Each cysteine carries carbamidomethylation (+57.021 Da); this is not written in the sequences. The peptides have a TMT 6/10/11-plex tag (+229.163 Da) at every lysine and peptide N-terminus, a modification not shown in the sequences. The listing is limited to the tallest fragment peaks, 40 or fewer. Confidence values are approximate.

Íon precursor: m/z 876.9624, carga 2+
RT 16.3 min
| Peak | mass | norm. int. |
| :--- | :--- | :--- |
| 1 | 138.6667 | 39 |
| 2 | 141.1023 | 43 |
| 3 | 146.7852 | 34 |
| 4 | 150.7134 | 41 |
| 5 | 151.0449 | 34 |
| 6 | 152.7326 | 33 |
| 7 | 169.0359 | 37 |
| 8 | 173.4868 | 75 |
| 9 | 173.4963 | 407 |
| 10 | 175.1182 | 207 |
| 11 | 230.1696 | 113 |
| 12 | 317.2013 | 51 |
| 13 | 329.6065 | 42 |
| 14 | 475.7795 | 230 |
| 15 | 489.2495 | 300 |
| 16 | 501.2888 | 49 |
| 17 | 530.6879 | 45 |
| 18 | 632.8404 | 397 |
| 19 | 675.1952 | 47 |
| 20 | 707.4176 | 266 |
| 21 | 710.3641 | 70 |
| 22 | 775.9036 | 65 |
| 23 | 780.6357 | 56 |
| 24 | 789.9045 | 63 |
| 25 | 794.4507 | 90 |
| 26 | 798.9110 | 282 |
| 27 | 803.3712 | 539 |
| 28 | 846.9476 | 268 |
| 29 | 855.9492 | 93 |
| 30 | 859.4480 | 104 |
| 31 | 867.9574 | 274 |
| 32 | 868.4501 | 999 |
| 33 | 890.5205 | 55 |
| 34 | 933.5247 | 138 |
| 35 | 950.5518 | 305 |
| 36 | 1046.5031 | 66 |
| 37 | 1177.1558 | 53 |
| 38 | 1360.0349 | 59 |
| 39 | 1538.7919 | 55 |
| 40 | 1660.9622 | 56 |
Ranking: {"SGDAAGDSRPAPAPVR": "high, 90%"}
Chemical formula: C70[13C]4H122N23[15N]O25 | Monoisotopic mass: 1751.9117 Da | Precursor error: -0.9 ppm | Intensity explained: 64%
Fragment matches:
m/z 175.12: y_1
m/z 230.17: tag ion
m/z 317.20: b_1
m/z 475.78: y_9^2
m/z 489.25: b_3
m/z 632.84: y_13^2
m/z 707.42: y_7
m/z 789.90: b_15^2
m/z 803.37: b_7
m/z 867.96: prec-H2O^2
m/z 868.45: prec-NH3^2
m/z 933.52: y_9-NH3
m/z 950.55: y_9
m/z 1046.50: b_9

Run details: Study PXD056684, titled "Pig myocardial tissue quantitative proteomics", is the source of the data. The sample was obtained from Sus scrofa domesticus. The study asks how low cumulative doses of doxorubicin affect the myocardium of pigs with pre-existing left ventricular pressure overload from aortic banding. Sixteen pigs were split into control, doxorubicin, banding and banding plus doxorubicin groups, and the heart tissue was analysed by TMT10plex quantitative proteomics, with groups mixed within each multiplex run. Experimental condition: strain: Large White; material: myocardial tissue. Digestion of the proteins employed trypsin. Note that the data were acquired on Orbitrap Fusion with HCD fragmentation.